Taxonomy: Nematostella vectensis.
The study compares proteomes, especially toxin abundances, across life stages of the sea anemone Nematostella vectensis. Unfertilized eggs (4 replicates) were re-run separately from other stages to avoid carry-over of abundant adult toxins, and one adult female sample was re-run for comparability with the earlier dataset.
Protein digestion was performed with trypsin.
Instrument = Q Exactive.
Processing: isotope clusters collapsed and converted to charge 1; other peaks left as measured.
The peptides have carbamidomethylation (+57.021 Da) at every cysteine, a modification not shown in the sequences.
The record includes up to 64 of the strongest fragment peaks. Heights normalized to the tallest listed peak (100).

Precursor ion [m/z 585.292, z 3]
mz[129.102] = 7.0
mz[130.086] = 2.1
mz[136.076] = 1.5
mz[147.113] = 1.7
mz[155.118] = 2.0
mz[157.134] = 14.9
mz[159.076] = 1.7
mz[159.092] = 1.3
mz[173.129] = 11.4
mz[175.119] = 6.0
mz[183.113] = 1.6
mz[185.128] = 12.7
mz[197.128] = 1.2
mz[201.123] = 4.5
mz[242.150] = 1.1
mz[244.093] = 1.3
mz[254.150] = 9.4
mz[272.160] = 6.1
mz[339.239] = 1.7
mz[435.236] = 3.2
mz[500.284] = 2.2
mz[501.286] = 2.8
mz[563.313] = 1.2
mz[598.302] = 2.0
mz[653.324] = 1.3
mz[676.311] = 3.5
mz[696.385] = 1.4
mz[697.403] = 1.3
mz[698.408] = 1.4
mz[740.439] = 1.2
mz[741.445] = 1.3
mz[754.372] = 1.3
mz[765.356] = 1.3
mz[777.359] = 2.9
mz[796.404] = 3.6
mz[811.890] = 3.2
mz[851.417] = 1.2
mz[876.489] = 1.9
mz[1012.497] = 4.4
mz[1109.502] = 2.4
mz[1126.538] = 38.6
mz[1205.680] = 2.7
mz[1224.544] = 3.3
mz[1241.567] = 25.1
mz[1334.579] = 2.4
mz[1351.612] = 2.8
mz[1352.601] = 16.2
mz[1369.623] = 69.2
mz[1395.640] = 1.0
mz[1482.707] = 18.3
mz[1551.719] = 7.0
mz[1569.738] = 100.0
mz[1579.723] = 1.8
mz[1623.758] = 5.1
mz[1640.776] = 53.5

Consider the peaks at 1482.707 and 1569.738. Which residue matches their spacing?
The distance between the peaks is 87.031, which fits the residue mass of serine (S), 87.032.

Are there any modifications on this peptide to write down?
No modification to report.

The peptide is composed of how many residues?
A total of 16 residues.

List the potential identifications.
  IASIQDNGSGGRYPYR: very high

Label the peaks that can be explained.
  175.119 y1
  435.236 y3
  598.302 y4
  1012.497 y9
  1126.538 y10
  1241.567 y11
  1369.623 y12
  1482.707 y13
  1569.738 y14
  1640.776 y15
  185.128 b2
  272.160 b3
  851.417 y7-NH3
  1109.502 y10-NH3
  1224.544 y11-NH3
  1351.612 y12-H2O
  1352.601 y12-NH3
  676.311 y12-H2O(2+)
  1551.719 y14-H2O
  1623.758 y15-NH3
  811.890 y15-H2O(2+)
  254.150 b3-H2O
  157.134 a2
  159.076 internal-AS
  173.129 internal-SI-CO
  183.113 internal-SI-H2O
  201.123 internal-SI
  242.150 internal-IQ
  244.093 internal-QD
  136.076 imm. Y

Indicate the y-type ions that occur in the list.
y1, y3, y4, y9, y10, y11, y12, y13, y14 and y15.